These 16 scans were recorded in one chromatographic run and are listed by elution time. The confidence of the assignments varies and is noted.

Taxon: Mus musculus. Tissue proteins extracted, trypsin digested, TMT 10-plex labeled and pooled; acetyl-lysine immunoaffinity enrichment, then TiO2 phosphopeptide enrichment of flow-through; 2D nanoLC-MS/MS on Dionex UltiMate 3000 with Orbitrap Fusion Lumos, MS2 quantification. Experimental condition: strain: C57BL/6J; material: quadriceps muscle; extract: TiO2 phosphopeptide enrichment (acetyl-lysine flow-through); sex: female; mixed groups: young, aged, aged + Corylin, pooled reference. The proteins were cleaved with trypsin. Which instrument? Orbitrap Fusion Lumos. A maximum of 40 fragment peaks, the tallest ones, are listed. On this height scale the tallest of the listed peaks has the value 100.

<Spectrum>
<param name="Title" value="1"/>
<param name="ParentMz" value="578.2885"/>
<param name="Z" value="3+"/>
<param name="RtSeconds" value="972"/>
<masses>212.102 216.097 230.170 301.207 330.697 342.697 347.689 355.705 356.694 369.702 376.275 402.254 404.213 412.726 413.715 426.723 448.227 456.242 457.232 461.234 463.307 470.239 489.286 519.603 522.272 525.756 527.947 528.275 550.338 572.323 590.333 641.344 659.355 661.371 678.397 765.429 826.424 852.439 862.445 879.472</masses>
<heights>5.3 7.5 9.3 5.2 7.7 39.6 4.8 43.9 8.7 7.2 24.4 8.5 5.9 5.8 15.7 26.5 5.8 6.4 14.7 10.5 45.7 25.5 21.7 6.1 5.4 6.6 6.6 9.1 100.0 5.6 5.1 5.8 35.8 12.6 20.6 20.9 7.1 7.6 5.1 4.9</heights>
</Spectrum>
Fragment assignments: 376.275: y1 +K(tmt); 463.307: y2 +S; 550.338: y3 +S; 678.397: y4 +Q; 765.429: y5 +S; 879.472: y6 +N; 301.207: b1 +(tmt)-A; 402.254: b2 +T; 489.286: b3 +S; 590.333: b4 +T; 661.371: y4-NH3; 330.697: y4-H2O^2+; 862.445: y6-NH3; 572.323: b4-H2O; 659.355: b5-H3PO4; 212.102: int PN; 216.097: int SQ; 230.170: whole tag
Call: (tmt)-ATSTS(ph)PNSQSSK(tmt)
Estimated confidence: 0.98
Mods: a TMT 6/10/11-plex tag on the N-terminus, phosphorylation on S5 and a TMT 6/10/11-plex tag on K12
Calculated mass: 1731.8446 Da
Error: -0.5 ppm
Bonds covered: 10 of 11
Source protein: Protein PRRC2C (Prrc2c, Q3TLH4)
Location: 2642-2653
Taxon: Mus musculus

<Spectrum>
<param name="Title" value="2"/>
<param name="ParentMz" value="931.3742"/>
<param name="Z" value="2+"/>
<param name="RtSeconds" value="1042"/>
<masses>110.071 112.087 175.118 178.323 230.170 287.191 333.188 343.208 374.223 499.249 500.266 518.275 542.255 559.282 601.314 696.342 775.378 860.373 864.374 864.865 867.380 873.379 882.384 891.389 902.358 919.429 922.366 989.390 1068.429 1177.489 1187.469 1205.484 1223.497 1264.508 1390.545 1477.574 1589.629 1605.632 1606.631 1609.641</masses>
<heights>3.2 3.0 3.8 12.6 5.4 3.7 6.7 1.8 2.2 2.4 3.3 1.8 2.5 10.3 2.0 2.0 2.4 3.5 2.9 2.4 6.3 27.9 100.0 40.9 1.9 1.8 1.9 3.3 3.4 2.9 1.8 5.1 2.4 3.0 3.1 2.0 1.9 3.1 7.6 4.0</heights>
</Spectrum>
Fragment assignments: 175.118: y1 +R; 333.188: y3 +GT; 559.282: y5 +PE; 696.342: y6 +H; 902.358: y8 +GC(mmts); 989.390: y9 +S; 1264.508: y12 +TSS; 287.191: b1 +(tmt)-G; 374.223: b2 +S; 542.255: y5-NH3; 1390.545: y14-H3PO4; 1477.574: y15-H3PO4; 500.266: b4-H3PO4; 601.314: b5-H3PO4; 775.378: b7-H3PO4; 919.429: b9-H3PO4; 1068.429: b10-H3PO4; 1205.484: b11-H3PO4; 882.384: precursor-H3PO4^2+; 922.366: precursor-H2O^2+; 110.071: H immonium; 112.087: R-NH3 immonium; 230.170: whole tag
Call: (tmt)-GSGS(ph)TSSSGC(mmts)HPEGTR
Estimated confidence: 0.35
Close rivals: (tmt)-GSGST(ph)SSSGC(mmts)HPEGTR, 0.30; (tmt)-GSGSTS(ph)SSGC(mmts)HPEGTR, 0.20; (tmt)-GSGSTSS(ph)SGC(mmts)HPEGTR, 0.10
The doubt is over which residue is modified.
Source protein: SRSF protein kinase 3 (Srpk3, Q9Z0G2)
Location: 309-324
Taxon: Mus musculus

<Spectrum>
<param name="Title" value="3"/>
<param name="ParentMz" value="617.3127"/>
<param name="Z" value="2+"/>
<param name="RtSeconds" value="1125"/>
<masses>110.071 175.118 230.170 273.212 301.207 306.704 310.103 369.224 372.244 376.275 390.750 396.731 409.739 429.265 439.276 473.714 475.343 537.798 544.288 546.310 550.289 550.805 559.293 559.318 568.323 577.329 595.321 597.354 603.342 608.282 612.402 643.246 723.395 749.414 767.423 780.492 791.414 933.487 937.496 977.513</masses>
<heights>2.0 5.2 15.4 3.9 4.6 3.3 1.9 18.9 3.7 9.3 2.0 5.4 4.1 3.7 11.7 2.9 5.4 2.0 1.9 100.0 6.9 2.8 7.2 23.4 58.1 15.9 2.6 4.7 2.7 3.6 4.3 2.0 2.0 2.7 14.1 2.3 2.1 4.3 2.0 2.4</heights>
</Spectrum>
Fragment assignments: 175.118: y1 +R; 369.224: y3 +PP; 301.207: b1 +(tmt)-A; 372.244: b2 +A; 429.265: b3 +G; 597.354: b5 +PA; 767.423: b7-H3PO4; 273.212: a1; 568.323: precursor-H3PO4^2+; 230.170: whole tag
Call: (tmt)-AAGPATS(ph)PPR
Estimated confidence: 0.95
Mods: a TMT 6/10/11-plex tag on the N-terminus and phosphorylation on S7
Calculated mass: 1232.6117 Da
Error: -0.7 ppm
Bonds covered: 6 of 9
Source protein: Phosphatidylinositol 4,5-bisphosphate 5-phosphatase A (Inpp5j, P59644)
Location: 260-269
Taxon: Mus musculus

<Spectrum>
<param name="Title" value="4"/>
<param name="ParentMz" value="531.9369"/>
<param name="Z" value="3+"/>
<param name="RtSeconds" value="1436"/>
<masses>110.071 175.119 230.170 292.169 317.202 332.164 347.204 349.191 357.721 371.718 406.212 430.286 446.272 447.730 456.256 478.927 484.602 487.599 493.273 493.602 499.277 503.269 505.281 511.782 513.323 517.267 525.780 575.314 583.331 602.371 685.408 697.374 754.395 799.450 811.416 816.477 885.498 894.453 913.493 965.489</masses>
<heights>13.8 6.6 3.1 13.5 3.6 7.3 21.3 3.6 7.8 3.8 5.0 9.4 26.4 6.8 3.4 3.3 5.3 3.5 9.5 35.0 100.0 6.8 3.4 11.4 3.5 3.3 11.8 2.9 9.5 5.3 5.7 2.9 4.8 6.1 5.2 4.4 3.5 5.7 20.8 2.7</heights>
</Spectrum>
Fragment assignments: 175.119: y1 +R; 347.204: y3 +TA; 446.272: y4 +V; 583.331: y5 +H; 292.169: y5^2+; 697.374: y6 +N; 349.191: y6^2+; 754.395: y7 +G; 811.416: y8 +G; 406.212: y8^2+; 317.202: b1 +(tmt)-S; 430.286: b2 +L; 602.371: b4 +TA; 894.453: y9-H3PO4; 447.730: y9-H3PO4^2+; 965.489: y10-H3PO4; 513.323: b3-H2O; 685.408: b5-H3PO4; 799.450: b7-H3PO4; 913.493: b8-H3PO4; 525.780: b9-H3PO4^2+; 575.314: b10-H3PO4^2+; 499.277: precursor-H3PO4^3+; 110.071: H immonium; 230.170: whole tag
Call: (tmt)-SLTAT(ph)GGNHVTAR
Estimated confidence: 0.99
Mods: a TMT 6/10/11-plex tag on the N-terminus and phosphorylation on T5
Calculated mass: 1592.7875 Da
Error: +0.9 ppm
Bonds covered: 10 of 12
Source protein: Filamin-C (Flnc, Q8VHX6)
Location: 1280-1292
Taxon: Mus musculus

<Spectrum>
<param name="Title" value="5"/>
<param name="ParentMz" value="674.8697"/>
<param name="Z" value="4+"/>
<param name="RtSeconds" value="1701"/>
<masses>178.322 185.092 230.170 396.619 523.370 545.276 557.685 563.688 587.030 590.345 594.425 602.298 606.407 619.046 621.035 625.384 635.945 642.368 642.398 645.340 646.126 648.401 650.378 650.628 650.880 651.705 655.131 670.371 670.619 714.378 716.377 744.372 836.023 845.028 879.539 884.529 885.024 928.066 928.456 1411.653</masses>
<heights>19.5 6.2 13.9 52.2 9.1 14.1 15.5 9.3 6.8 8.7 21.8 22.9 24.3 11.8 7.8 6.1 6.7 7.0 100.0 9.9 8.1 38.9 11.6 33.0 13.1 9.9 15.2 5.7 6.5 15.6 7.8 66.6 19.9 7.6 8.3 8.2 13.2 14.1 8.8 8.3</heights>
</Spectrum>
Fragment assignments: 594.425: y4^2+; 396.619: y4^3+; 590.345: y9^3+; 651.705: y11^3+ +PS; 545.276: b3 +(tmt)-AED; 602.298: b4 +G; 744.372: b6 +AA; 928.456: b8 +PS; 635.945: y5-H3PO4^2+; 836.023: y9-H3PO4^2+; 879.539: y10-H3PO4^2+; 928.066: y11-H3PO4^2+; 1411.653: b13-H3PO4; 716.377: a6; 650.378: precursor-H3PO4^4+; 670.371: precursor-H2O^4+; 670.619: precursor-NH3^4+; 185.092: int PS; 230.170: whole tag; 650.628: precursor-H3PO4^4+ isotope; 650.880: precursor-H3PO4^4+ 2nd isotope
Call: (tmt)-AEDGAAPSPSSET(ph)PK(tmt)K(tmt)K(tmt)
Estimated confidence: 0.85
Mods: a TMT 6/10/11-plex tag on the N-terminus, phosphorylation on T13, a TMT 6/10/11-plex tag on K15, a TMT 6/10/11-plex tag on K16 and a TMT 6/10/11-plex tag on K17
Calculated mass: 2695.4605 Da
Error: -4.0 ppm
Bonds covered: 5 of 16
Source protein: Myristoylated alanine-rich C-kinase substrate (Marcks, P26645)
Location: 131-147
Taxon: Mus musculus

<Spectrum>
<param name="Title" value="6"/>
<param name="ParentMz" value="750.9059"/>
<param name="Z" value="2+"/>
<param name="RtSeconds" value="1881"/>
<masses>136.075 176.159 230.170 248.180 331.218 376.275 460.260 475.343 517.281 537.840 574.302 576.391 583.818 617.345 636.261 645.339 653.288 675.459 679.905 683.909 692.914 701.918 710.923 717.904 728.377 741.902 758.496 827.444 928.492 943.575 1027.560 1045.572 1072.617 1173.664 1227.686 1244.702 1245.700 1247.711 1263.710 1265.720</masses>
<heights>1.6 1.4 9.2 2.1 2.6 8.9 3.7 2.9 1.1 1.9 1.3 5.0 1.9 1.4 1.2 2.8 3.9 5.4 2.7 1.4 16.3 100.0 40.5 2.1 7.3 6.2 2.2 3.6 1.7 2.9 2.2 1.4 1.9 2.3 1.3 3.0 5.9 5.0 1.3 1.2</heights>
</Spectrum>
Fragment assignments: 376.275: y1 +K(tmt); 475.343: y2 +V; 576.391: y3 +T; 675.459: y4 +V; 331.218: b1 +(tmt)-T; 460.260: b2 +E; 517.281: b3 +G; 574.302: b4 +G; 645.339: b5 +A; 758.496: y5-H3PO4; 943.575: y8-H3PO4; 1072.617: y9-H3PO4; 728.377: b6-H3PO4; 827.444: b7-H3PO4; 928.492: b8-H3PO4; 1027.560: b9-H3PO4; 617.345: a5; 701.918: precursor-H3PO4^2+; 741.902: precursor-H2O^2+; 230.170: whole tag
Call: (tmt)-TEGGAT(ph)VTVK(tmt)
Estimated confidence: 0.99
Mods: a TMT 6/10/11-plex tag on the N-terminus, phosphorylation on T6 and a TMT 6/10/11-plex tag on K10
Calculated mass: 1499.8002 Da
Error: -2.0 ppm
Bonds covered: 9 of 9
Source protein: Myosin-4 (Myh4, Q5SX39)
Location: 64-73
Taxon: Mus musculus

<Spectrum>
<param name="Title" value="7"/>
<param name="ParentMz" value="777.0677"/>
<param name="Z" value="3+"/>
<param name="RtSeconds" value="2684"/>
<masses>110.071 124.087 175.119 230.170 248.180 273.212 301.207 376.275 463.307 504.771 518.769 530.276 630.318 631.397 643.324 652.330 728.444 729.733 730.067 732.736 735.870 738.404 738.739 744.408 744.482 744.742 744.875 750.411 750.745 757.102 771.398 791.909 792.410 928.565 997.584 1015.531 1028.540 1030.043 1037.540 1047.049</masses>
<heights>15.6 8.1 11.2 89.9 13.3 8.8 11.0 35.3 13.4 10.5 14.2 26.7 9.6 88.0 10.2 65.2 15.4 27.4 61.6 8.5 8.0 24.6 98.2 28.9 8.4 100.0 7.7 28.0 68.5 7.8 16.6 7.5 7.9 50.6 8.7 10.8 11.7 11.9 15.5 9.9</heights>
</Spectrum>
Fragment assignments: 376.275: y1 +K(tmt); 463.307: y2 +S; 631.397: y4 +PA; 744.482: y5 +L; 928.565: y7 +PS; 301.207: b1 +(tmt)-A; 530.276: b4 +GGD; 518.769: b6^2+ +C(mmts)K(tmt); 997.584: y8-H3PO4; 652.330: b9-H3PO4^2+; 273.212: a1; 744.408: precursor-H3PO4^3+; 771.398: precursor-NH3^3+; 230.170: whole tag
Call: (tmt)-AGGDC(mmts)K(tmt)PTS(ph)PSLPASK(tmt)
Estimated confidence: 0.95
Mods: a TMT 6/10/11-plex tag on the N-terminus, methylthio (MMTS) blocking on C5, a TMT 6/10/11-plex tag on K6, phosphorylation on S9 and a TMT 6/10/11-plex tag on K16
Calculated mass: 2328.1827 Da
Error: -0.6 ppm
Bonds covered: 8 of 15

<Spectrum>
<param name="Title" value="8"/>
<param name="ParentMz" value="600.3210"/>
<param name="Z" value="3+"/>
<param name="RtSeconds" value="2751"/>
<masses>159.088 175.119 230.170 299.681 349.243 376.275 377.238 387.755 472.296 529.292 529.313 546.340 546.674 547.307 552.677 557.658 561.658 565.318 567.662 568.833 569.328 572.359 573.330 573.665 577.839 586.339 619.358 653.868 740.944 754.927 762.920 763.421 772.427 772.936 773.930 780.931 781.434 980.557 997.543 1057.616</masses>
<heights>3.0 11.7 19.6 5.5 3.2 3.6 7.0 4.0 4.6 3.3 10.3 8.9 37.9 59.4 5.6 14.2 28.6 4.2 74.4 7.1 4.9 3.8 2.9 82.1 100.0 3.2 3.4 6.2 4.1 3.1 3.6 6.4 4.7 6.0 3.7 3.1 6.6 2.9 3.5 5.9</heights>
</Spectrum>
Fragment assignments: 175.119: y1 +R; 387.755: y4^2+ +K(tmt)LE; 1057.616: y7 +PGE; 529.313: y7^2+; 577.839: y8^2+ +P; 377.238: b1 +(tmt)-F; 568.833: y8-H2O^2+; 569.328: y8-NH3^2+; 619.358: y9-H3PO4^2+; 547.307: b3-H3PO4; 349.243: a1; 567.662: precursor-H3PO4^3+; 230.170: whole tag
Call: (tmt)-FST(ph)PPGEK(tmt)LER
Estimated confidence: 0.95
Mods: a TMT 6/10/11-plex tag on the N-terminus, phosphorylation on T3 and a TMT 6/10/11-plex tag on K8
Calculated mass: 1797.9432 Da
Error: -1.1 ppm
Bonds covered: 5 of 10

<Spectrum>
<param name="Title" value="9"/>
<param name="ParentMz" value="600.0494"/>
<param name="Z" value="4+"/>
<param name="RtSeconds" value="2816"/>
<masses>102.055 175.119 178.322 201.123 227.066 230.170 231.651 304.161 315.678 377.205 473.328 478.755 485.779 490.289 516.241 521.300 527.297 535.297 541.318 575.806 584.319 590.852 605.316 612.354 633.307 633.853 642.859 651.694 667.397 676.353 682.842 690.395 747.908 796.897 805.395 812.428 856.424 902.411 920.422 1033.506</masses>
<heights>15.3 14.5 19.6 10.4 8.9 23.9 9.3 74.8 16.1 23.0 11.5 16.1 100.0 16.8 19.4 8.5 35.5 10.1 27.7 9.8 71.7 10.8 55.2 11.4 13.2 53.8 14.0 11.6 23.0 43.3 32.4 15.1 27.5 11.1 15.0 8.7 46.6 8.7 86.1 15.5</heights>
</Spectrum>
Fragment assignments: 175.119: y1 +R; 304.161: y2 +E; 516.241: y4 +PD; 485.779: y6^2+ +PK(tmt); 633.307: y8^2+ +NT(ph); 682.842: y9^2+ +V; 796.897: y11^2+ +DI; 377.205: b1 +(tmt)-M(ox); 490.289: b2 +L; 605.316: b3 +D; 676.353: b4 +A; 805.395: b5 +E; 920.422: b6 +D; 1033.506: b7 +I; 527.297: y7-H3PO4^2+; 584.319: y8-H3PO4^2+; 633.853: y9-H3PO4^2+; 690.395: y10-H3PO4^2+; 747.908: y11-H3PO4^2+; 812.428: y12-H3PO4^2+; 541.318: b3-CH4SO; 612.354: b4-CH4SO; 856.424: b6-CH4SO; 902.411: b6-H2O; 667.397: int PK(tmt)PD; 102.055: E immonium; 230.170: whole tag
Call: (tmt)-M(ox)LDAEDIVNT(ph)PK(tmt)PDER
Estimated confidence: 0.99
Mods: a TMT 6/10/11-plex tag on the N-terminus, oxidation on M1, phosphorylation on T10 and a TMT 6/10/11-plex tag on K12
Calculated mass: 2396.1700 Da
Error: -0.6 ppm
Bonds covered: 12 of 15
Source protein: Alpha-actinin-2 (Actn2, Q9JI91)
Location: 228-243
Taxon: Mus musculus

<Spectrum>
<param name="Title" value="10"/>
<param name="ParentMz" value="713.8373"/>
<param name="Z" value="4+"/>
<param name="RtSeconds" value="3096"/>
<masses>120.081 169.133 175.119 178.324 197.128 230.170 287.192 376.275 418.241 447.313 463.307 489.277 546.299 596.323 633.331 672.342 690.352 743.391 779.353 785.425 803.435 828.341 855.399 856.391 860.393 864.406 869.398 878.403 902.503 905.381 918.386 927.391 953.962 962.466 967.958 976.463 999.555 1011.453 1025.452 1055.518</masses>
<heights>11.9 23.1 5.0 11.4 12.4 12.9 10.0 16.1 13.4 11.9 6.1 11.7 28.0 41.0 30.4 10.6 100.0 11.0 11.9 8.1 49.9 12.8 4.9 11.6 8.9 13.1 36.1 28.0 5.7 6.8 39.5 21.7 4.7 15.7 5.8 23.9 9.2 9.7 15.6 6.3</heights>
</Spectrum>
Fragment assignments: 175.119: y1 +R; 418.241: y4 +SVG; 489.277: y5 +A; 546.299: y6 +G; 633.331: y7 +S; 690.352: y8 +G; 803.435: y9 +L; 902.503: y10 +V; 999.555: y11 +P; 287.192: b1 +(tmt)-G; 596.323: b4 +PPD; 743.391: b5 +F; 828.341: b12^2+; 927.391: b14^2+ +PT; 1025.452: b16^2+ +PV; 672.342: y8-H2O; 785.425: y9-H2O; 779.353: b12-H3PO4^2+; 878.403: b14-H3PO4^2+; 918.386: b14-H2O^2+; 976.463: b16-H3PO4^2+; 169.133: int PV-CO; 197.128: int PV; 120.081: F immonium; 230.170: whole tag
Call: (tmt)-GPPDFS(ph)SDEEREPTPVLGSGASVGR
Estimated confidence: 0.60
Close rivals: (tmt)-GPPDFSS(ph)DEEREPTPVLGSGASVGR, 0.40
The doubt is over which residue is modified.
Source protein: Lamina-associated polypeptide 2, isoforms alpha/zeta (Tmpo, Q61033)
Location: 61-85
Taxon: Mus musculus

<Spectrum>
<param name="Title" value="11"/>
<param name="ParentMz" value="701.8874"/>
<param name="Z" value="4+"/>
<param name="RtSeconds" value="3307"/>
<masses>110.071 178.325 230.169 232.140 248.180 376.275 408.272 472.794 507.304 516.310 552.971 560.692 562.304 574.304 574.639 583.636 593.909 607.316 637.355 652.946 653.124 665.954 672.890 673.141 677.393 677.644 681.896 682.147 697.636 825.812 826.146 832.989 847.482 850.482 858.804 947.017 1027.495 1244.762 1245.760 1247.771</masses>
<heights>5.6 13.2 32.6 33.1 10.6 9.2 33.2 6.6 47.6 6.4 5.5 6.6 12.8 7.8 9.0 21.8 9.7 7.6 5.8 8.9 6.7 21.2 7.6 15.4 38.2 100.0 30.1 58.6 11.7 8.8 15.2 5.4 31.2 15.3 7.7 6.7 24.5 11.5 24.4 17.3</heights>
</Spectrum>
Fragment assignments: 232.140: y2 +GR; 1027.495: y9; 847.482: y13^2+; 408.272: b3^2+ +(tmt)-K(tmt)LD; 472.794: b4^2+ +E; 507.304: b5-H3PO4^2+; 677.393: precursor-H3PO4^4+; 697.636: precursor-NH3^4+; 110.071: H immonium; 230.169: whole tag; 677.644: precursor-H3PO4^4+ isotope
Call: (tmt)-K(tmt)LDES(ph)PVLK(tmt)PEFIGHDGR
Estimated confidence: 0.90
Mods: a TMT 6/10/11-plex tag on the N-terminus, a TMT 6/10/11-plex tag on K1, phosphorylation on S5 and a TMT 6/10/11-plex tag on K9
Calculated mass: 2803.5242 Da
Error: -1.3 ppm
Bonds covered: 5 of 17
Source protein: Histone-lysine N-methyltransferase SETD2 (Setd2, E9Q5F9)
Location: 629-646
Taxon: Mus musculus

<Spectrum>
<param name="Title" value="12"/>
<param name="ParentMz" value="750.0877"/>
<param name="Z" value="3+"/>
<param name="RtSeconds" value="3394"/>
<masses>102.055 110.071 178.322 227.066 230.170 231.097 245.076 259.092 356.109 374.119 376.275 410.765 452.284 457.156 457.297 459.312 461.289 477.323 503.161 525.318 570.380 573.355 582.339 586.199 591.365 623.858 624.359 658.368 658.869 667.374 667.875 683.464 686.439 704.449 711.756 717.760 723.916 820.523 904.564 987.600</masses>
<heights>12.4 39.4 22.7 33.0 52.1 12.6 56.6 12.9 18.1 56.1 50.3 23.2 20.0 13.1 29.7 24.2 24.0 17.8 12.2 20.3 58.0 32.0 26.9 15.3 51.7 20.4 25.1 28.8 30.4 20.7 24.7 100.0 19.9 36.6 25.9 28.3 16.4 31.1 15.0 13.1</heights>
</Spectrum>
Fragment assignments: 376.275: y1 +K(tmt); 477.323: y2 +T; 591.365: y3 +N; 704.449: y4 +I; 904.564: y6 +SL; 457.297: b2 +(tmt)-VQ; 570.380: b3 +L; 683.464: b4 +L; 820.523: b5 +H; 410.765: b5^2+; 461.289: b6^2+ +T; 525.318: b7^2+ +Q; 582.339: b8^2+ +N; 459.312: y2-H2O; 573.355: y3-H2O; 686.439: y4-H2O; 987.600: y7-H3PO4; 452.284: b6-H2O^2+; 623.858: b9-H3PO4^2+; 667.374: b10-H3PO4^2+; 723.916: b11-H3PO4^2+; 110.071: H immonium; 230.170: whole tag; 624.359: b9-H3PO4^2+ isotope; 667.875: b10-H3PO4^2+ isotope
Call: (tmt)-VQLLHTQNT(ph)SLINTK(tmt)
Estimated confidence: 0.95
Mods: a TMT 6/10/11-plex tag on the N-terminus, phosphorylation on T9 and a TMT 6/10/11-plex tag on K15
Calculated mass: 2247.2394 Da
Error: +0.8 ppm
Bonds covered: 12 of 14

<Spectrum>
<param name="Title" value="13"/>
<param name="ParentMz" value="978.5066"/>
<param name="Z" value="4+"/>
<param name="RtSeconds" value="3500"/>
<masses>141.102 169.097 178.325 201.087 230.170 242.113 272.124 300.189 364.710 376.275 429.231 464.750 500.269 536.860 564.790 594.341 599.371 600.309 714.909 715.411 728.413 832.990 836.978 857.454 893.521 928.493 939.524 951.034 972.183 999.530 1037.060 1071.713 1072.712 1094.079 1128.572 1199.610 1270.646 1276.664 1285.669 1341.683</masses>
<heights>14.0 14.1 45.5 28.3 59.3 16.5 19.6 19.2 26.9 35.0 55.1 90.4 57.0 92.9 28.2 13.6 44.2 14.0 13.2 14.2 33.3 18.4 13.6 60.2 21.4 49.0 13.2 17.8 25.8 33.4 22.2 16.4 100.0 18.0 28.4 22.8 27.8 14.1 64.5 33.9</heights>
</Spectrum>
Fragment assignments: 376.275: y1 +K(tmt); 1072.712: y5; 536.860: y5^2+; 836.978: y10^2+; 893.521: y11^2+ +L; 951.034: y12^2+ +D; 1037.060: y14^2+ +GD; 1094.079: y15^2+ +N; 1285.669: y19^2+; 242.113: b2 +(ac)-AQ; 599.371: b3 +K(tmt); 300.189: b3^2+; 728.413: b4 +E; 364.710: b4^2+; 857.454: b5 +E; 429.231: b5^2+; 928.493: b6 +A; 464.750: b6^2+; 999.530: b7 +A; 500.269: b7^2+; 1128.572: b8 +E; 564.790: b8^2+; 1199.610: b9 +A; 600.309: b9^2+; 1270.646: b10 +A; 1341.683: b11 +A; 1276.664: y19-H2O^2+; 141.102: int AP-CO; 169.097: int AP; 201.087: int EA; 272.124: int EAA; 230.170: whole tag
Call: (ac)-AQK(tmt)EEAAEAAAPASQNGDDLENLEDPEK(tmt)LK(tmt)
Estimated confidence: 0.99
Mods: acetylation on the N-terminus, a TMT 6/10/11-plex tag on K3, a TMT 6/10/11-plex tag on K28 and a TMT 6/10/11-plex tag on K30
Calculated mass: 3910.0052 Da
Error: -2.0 ppm
Bonds covered: 17 of 29
Source protein: C->U-editing enzyme APOBEC-2 (Apobec2, Q9WV35)
Location: 2-31
Taxon: Mus musculus

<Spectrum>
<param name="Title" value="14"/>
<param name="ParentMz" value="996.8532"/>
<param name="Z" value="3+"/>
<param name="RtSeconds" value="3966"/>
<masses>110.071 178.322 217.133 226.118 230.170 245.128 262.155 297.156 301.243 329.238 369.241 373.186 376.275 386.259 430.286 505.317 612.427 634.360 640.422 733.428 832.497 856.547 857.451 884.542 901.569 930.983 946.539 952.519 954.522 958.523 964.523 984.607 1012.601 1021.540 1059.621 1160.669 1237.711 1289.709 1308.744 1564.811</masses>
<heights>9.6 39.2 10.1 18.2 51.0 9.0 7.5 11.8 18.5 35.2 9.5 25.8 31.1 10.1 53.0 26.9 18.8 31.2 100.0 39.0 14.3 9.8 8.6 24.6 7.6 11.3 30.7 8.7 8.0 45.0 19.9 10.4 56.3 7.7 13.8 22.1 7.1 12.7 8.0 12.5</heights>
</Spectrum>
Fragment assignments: 376.275: y1 +K(tmt); 505.317: y2 +E; 634.360: y3 +E; 733.428: y4 +V; 832.497: y5 +V; 946.539: y6 +N; 1059.621: y7 +L; 1160.669: y8 +T; 1289.709: y9 +E; 329.238: b1 +(tmt)-V; 430.286: b2 +T; 640.422: b4 +PL; 884.542: b6 +PF; 1012.601: b7 +Q; 1237.711: b9 +PQ; 1308.744: b10 +A; 301.243: a1; 612.427: a4; 856.547: a6; 984.607: a7; 217.133: int PF-CO; 226.118: int QP; 245.128: int PF; 297.156: int PQA; 373.186: int PFQ; 110.071: H immonium; 230.170: whole tag
Call: (tmt)-VTPLPFQPQASS(ph)HETLNVVEEK(tmt)
Estimated confidence: 0.50
Close rivals: (tmt)-VTPLPFQPQAS(ph)SHETLNVVEEK(tmt), 0.45
The doubt is over which residue is modified.
Source protein: Band 4.1-like protein 2 (Epb41l2, O70318)
Location: 655-676
Taxon: Mus musculus

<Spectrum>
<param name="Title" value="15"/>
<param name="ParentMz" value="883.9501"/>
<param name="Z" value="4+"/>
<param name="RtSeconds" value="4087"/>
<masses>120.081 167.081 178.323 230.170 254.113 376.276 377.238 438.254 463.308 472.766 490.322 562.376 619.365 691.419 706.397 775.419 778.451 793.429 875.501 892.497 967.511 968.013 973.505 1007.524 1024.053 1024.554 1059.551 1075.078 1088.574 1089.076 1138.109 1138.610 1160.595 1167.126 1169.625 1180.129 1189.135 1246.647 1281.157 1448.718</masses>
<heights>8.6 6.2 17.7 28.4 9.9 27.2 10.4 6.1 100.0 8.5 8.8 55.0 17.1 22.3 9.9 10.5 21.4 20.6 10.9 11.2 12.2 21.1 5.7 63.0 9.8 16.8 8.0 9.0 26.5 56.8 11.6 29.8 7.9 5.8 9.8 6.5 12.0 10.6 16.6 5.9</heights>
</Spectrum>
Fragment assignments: 376.276: y1 +K(tmt); 463.308: y2 +S; 562.376: y3 +V; 691.419: y4 +E; 778.451: y5 +S; 875.501: y6 +P; 438.254: y6^2+; 377.238: b1 +(tmt)-F; 490.322: b2 +L; 619.365: b3 +E; 706.397: b4 +S; 793.429: b5 +S; 892.497: b6 +V; 1007.524: b7 +D; 967.511: b13^2+; 1024.053: b14^2+ +L; 1088.574: b15^2+ +E; 1138.109: b16^2+ +V; 472.766: y7-H3PO4^2+; 1059.551: y8-H3PO4; 1160.595: y9-H3PO4; 1448.718: y22-H2O^2+; 775.419: b5-H2O; 1180.129: b17-NH3^2+; 120.081: F immonium; 230.170: whole tag; 968.013: b13^2+ isotope; 1024.554: b14^2+ isotope; 1089.076: b15^2+ isotope; 1138.610: b16^2+ isotope
Call: (tmt)-FLESSVDPVEDK(tmt)ELEVTDS(ph)PSEVSK(tmt)
Estimated confidence: 0.99
Mods: a TMT 6/10/11-plex tag on the N-terminus, a TMT 6/10/11-plex tag on K12, phosphorylation on S19 and a TMT 6/10/11-plex tag on K25
Calculated mass: 3531.7730 Da
Error: -0.5 ppm
Bonds covered: 17 of 24
Source protein: Alpha-protein kinase 2 (Alpk2, Q91ZB0)
Location: 1310-1334
Taxon: Mus musculus

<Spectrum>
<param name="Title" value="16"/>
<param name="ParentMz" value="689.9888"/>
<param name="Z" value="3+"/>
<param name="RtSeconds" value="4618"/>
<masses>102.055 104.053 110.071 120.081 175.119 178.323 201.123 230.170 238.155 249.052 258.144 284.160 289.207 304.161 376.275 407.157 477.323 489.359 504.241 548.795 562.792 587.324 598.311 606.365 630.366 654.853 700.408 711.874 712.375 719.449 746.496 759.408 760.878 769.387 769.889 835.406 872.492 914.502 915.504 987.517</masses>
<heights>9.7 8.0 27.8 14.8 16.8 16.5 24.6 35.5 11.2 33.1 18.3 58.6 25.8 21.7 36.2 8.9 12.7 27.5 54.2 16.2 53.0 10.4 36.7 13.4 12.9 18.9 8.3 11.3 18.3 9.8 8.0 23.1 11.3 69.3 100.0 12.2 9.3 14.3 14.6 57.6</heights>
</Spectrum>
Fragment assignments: 630.366: b4; 759.408: b5 +E; 872.492: b6 +L; 987.517: b7 +D; 562.792: b8^2+ +H; 598.311: b9^2+ +A; 654.853: b10^2+ +L; 711.874: b11^2+ +N; 769.387: b12^2+ +D; 201.123: y2-H3PO4; 760.878: b12-NH3^2+; 102.055: E immonium; 104.053: M immonium; 110.071: H immonium; 230.170: whole tag; 712.375: b11^2+ isotope; 769.889: b12^2+ isotope
Call: (tmt)-AISEELDHALNDMTS(ph)I
Estimated confidence: 0.80
Close rivals: (tmt)-AISEELDHALNDMT(ph)SI, 0.20
The doubt is over which residue is modified.
Source protein: Tropomyosin alpha-1 chain (Tpm1, P58771)
Location: 269-284
Taxon: Mus musculus